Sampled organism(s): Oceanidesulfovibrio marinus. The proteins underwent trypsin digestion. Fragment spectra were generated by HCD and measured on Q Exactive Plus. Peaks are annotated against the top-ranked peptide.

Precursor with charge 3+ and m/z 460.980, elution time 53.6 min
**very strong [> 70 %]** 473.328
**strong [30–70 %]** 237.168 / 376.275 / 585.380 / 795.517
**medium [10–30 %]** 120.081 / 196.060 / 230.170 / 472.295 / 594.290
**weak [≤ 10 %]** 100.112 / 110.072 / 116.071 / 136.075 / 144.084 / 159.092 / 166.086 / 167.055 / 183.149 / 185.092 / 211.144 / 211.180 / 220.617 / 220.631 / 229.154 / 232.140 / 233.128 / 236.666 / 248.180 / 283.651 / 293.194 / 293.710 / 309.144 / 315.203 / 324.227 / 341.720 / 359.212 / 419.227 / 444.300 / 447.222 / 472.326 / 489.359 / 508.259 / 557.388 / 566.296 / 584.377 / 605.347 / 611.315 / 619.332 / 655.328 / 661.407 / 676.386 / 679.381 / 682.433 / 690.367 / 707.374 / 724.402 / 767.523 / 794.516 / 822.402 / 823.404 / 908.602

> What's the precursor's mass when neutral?
Using (m/z − 1.00728) × 3, the mass is 1379.918 Da.

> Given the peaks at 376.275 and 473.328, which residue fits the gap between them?
Here the gap is 97.053, a match for proline (P) with its residue mass of 97.053.

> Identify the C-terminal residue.
That is lysine (K).

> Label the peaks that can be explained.
internal-LP-CO	183.15
internal-LP	211.14
cleaved tag	230.17
y2^2	237.17
y3^2	293.71
internal-LLP	324.23
b1	359.21
y1	376.28
a2	444.30
b2	472.30
y2	473.33
a3	557.39
b3	585.38
b4	682.43
a5	767.52
b5	795.52
b6	908.60

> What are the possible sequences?
[TMT6plex]-ELLPLLPK[TMT6plex]
Assignment confidence: 0.99

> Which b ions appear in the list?
b1, b2, b3, b4, b5 and b6.

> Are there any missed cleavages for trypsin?
Count: 0.

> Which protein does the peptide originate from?
TIGR03960 family B12-binding radical SAM protein (E8L03_07685, A0ABX6NF92), residues 3 to 10; it is shared, with other genes numbering 1.

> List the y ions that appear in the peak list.
y1, y2 and y3.